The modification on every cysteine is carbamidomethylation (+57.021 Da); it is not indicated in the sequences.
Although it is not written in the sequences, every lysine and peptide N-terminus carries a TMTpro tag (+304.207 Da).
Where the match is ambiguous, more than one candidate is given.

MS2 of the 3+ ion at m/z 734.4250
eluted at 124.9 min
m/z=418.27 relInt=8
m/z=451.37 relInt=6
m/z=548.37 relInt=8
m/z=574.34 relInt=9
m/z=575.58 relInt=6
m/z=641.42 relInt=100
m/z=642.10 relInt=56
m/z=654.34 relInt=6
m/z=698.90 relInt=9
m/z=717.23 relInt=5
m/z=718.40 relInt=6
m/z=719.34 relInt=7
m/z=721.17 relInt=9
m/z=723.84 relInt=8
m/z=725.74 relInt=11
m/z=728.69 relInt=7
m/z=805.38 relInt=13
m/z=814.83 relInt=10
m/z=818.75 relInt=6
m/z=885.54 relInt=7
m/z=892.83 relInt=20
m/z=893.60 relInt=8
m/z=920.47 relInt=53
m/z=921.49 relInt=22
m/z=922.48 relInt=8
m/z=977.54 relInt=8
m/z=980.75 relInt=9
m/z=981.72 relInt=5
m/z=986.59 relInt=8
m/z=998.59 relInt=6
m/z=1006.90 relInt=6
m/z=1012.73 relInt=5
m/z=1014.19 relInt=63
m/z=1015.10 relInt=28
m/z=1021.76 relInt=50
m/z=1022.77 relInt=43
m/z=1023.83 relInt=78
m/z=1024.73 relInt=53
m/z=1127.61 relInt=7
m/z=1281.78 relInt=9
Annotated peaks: 885.54 = y4; 998.59 = y5; 1281.78 = y8; 641.42 = y8²⁺; 698.90 = y9²⁺; 814.83 = y11²⁺; 892.83 = y13²⁺; 418.27 = b1; 574.34 = b3; 920.47 = b6; 977.54 = b7; 1014.19 = b13²⁺; 805.38 = b5 or y11-H2O²⁺; 728.69 = prec-H2O³⁺; 921.49 = b6+i
Interpretation: LGVCAN[Deamidated]GLLIYKDR - confident, 99%
Formula: C86[13C]14H167N21[15N]4O27S; Intensity explained: 44%; Cleavages seen: 8 of 13; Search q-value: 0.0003; Protein match: Band 4.1-like protein 2 (EPB41L2, O43491); Protein's organism: Homo sapiens

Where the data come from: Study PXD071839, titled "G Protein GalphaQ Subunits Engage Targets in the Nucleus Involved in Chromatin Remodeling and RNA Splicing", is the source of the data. The biological material was derived from Homo sapiens. Digestion enzyme: trypsin. The fragmentation method was CID, and the measurements were made on Orbitrap Fusion. MS2 resolution: low (0.5 m/z tolerance).